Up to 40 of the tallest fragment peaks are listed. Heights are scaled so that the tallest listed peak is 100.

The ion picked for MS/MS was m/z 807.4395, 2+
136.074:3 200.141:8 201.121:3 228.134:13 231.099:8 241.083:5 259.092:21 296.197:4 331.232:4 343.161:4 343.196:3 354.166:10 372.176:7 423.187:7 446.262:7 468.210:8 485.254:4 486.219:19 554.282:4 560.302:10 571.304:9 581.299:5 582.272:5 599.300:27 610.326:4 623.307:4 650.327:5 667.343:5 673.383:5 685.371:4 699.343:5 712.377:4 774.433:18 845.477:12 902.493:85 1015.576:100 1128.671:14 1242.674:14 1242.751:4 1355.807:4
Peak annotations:
- 331.232: y3
- 446.262: y4
- 560.302: y5
- 673.383: y6
- 774.433: y7
- 845.477: y8
- 902.493: y9
- 1015.576: y10
- 1128.671: y11
- 1355.807: y13
- 259.092: b2
- 372.176: b3
- 486.219: b4
- 599.300: b5
- 712.377: b6
- 201.121: y2-NH3
- 241.083: b2-H2O
- 354.166: b3-H2O
- 468.210: b4-H2O
- 581.299: b5-H2O
- 582.272: b5-NH3
- 231.099: a2
- 571.304: a5
- 228.134: internal-IN
- 343.161: internal-LND
- 343.196: internal-LGAT
Peptide call: EEINILGATLNDLAK
Estimated confidence: almost certain, 99%
PTMs: none; Elemental formula: C70H120N18O25; Calculated mass: 1612.8672 Da; Mass error: -1.7 ppm; Explained intensity: 85%; Backbone bonds with an ion: 11 of 14; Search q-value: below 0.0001; Protein: Testis specific 10 (TSGA10, A0A8D1HWX1); Neutral mass: 1612.864 Da; Residues whose order the peaks leave open: L13-K15

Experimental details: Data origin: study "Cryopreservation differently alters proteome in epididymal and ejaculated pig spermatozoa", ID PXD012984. Sample from Sus scrofa domesticus. Experimental condition: material: spermatozoa. The proteins had been digested by trypsin. Which instrument? TripleTOF 5600.